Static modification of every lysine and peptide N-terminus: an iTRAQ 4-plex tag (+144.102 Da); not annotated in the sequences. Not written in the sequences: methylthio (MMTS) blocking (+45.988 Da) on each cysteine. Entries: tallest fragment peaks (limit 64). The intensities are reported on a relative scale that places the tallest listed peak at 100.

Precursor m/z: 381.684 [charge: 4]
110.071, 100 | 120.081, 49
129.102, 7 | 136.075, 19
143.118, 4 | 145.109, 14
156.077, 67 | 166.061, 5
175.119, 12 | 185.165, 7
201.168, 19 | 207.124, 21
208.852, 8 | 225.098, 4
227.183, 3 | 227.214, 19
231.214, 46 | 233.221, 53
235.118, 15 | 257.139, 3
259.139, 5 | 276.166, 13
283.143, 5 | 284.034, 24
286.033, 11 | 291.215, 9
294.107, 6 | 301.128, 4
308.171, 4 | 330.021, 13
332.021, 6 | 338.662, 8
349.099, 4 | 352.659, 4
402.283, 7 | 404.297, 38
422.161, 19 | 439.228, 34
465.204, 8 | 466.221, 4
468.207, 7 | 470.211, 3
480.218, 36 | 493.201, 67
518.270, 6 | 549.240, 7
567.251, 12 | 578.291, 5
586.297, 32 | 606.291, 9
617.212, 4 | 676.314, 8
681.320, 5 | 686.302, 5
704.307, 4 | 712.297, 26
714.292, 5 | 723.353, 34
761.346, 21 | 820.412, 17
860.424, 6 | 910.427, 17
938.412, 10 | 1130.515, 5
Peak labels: 110.071 = Imm-H, 120.081 = Imm-F, 136.075 = Imm-Y, 145.109 = whole tag, 175.119 = y1, 259.139 = y2-NH3, 276.166 = y2, 308.171 = b1, 352.659 = b5^2, 439.228 = y3, 480.218 = b3, 549.240 = b4-H2O, 567.251 = b4, 586.297 = y4, 676.314 = a5, 686.302 = b5-H2O, 704.307 = b5, 723.353 = y5, 820.412 = y6, 910.427 = a7, 938.412 = b7
Possible identities:
#1 YGDSHPHFYTR (0.99)
Chemical formula: C67[13C]3H94N19[15N]O19
Theoretical neutral mass: 1522.7075 Da
Matched intensity: 41%
Bonds covered: 9 of 10
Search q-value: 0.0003
Residues the ladder does not order: G2-D3

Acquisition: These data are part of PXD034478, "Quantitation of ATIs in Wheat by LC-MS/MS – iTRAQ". Organisms in this study: Triticum aestivum and Triticum turgidum subsp. durum. Experimental condition: material: wholemeal flour (grain); extract: total extractable protein (50% 1-propanol, Tris-HCl, DTT), tryptic peptides; itraq mix: control cultivar (114, 116) and ATI-silenced line (115, 117). Enzyme used for proteolysis: trypsin. MS/MS acquired on Q Exactive HF.